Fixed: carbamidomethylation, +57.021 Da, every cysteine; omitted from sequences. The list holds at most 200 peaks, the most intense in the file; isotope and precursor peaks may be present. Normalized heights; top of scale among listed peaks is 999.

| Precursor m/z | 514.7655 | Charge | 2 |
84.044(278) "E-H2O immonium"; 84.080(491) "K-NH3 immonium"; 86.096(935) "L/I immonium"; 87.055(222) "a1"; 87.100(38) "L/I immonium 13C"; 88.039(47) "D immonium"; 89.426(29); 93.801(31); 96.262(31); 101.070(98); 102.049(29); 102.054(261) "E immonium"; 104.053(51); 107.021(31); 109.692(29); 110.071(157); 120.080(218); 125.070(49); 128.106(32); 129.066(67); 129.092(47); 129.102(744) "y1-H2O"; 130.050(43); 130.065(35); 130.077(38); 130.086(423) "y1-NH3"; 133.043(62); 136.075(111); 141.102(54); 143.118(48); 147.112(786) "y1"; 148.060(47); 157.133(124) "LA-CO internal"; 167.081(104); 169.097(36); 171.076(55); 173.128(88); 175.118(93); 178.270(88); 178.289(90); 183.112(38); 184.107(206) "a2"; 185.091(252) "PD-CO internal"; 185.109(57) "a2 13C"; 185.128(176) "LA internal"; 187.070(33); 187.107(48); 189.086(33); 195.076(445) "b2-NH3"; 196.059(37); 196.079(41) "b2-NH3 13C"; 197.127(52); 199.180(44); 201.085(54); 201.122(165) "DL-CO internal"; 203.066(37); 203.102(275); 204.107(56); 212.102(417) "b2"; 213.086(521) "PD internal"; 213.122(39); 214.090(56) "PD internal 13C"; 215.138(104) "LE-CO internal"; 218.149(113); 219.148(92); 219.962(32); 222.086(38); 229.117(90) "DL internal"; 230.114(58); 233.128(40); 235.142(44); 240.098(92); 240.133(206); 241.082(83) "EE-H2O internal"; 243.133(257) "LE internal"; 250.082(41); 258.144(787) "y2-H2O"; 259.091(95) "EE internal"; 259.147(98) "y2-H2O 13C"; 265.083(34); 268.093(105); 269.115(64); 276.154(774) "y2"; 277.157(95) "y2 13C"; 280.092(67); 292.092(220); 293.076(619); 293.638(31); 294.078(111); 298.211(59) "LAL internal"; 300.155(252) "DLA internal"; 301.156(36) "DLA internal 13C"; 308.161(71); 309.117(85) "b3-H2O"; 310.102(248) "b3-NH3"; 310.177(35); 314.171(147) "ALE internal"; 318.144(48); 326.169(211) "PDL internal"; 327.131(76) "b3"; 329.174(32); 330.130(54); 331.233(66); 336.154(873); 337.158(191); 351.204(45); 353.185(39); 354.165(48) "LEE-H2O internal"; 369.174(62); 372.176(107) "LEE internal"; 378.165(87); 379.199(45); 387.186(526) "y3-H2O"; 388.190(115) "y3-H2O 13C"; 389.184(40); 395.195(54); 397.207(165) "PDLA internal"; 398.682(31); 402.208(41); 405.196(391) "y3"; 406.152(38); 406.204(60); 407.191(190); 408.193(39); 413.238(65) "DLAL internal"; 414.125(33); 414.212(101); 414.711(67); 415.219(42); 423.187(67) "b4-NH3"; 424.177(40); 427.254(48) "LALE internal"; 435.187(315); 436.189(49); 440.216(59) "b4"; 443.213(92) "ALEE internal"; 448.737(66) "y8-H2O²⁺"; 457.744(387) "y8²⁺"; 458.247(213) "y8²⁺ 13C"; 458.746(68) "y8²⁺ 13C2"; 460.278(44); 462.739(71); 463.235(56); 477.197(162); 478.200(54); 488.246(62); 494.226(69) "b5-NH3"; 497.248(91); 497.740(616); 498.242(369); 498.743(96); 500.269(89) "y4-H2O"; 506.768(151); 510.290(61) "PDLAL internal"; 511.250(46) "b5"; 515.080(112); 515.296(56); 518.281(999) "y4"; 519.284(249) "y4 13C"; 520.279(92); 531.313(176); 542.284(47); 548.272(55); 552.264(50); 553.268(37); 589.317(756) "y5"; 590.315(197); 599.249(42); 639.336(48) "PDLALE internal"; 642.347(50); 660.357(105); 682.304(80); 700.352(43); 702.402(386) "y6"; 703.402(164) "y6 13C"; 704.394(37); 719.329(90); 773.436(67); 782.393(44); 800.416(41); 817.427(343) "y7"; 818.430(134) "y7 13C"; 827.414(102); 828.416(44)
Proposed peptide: NPDLALEEK (confidence 0.99)
Elemental formula: C44H73N11O17
Precursor error: -2.1 ppm
Bonds covered: 8 of 8
Organism: Homo sapiens
Specificity: one end was not made by the enzyme

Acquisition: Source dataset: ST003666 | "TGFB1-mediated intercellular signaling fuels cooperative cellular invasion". Biological source: Homo sapiens. Digested with trypsin. Setup: Thermo Orbitrap Fusion Lumos Tribrid, HCD.